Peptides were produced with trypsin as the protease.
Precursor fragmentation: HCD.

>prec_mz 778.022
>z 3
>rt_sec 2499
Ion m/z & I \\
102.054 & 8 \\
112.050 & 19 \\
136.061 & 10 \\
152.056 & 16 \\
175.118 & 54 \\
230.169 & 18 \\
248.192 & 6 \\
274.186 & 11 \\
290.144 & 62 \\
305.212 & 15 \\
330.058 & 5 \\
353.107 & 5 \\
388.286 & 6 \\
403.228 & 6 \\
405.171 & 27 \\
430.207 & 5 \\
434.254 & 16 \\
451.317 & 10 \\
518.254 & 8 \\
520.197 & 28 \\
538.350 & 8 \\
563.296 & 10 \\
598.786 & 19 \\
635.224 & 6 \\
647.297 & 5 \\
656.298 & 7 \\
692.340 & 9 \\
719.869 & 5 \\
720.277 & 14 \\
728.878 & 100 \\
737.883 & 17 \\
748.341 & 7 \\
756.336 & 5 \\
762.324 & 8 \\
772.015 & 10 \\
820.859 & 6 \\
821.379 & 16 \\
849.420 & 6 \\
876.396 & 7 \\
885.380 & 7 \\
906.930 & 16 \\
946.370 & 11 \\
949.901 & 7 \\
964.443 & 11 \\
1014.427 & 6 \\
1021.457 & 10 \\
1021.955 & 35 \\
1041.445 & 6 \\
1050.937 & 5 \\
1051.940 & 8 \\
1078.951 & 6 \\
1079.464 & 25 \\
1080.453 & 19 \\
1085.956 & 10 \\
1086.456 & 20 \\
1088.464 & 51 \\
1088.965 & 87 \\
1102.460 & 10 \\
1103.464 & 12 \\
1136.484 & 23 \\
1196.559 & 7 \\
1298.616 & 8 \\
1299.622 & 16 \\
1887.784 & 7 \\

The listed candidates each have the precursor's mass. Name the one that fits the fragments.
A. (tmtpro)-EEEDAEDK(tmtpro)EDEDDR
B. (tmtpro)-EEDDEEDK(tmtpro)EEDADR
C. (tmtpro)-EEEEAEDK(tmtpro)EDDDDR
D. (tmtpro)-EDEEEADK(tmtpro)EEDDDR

C.

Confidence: 99%
What each peak is: 102.054 -> imm(E) | 175.118 -> y1 | 290.144 -> y2 | 305.212 -> cleaved tag | 405.171 -> y3 | 434.254 -> b1 | 520.197 -> y4 | 563.296 -> b2 | 598.786 -> y7++ | 635.224 -> y5 | 647.297 -> y8-H2O++ | 656.298 -> y8++ | 692.340 -> b3 | 756.336 -> y10++ | 772.015 -> parent-H2O+++ | 820.859 -> y11++ | 821.379 -> b4 | 849.420 -> b9++ | 885.380 -> y12++ | 906.930 -> b10++ | 949.901 -> y13++ | 964.443 -> b11++ | 1021.457 -> b6 | 1021.955 -> b12++ | 1079.464 -> b13++ | 1136.484 -> b7 | 1196.559 -> y7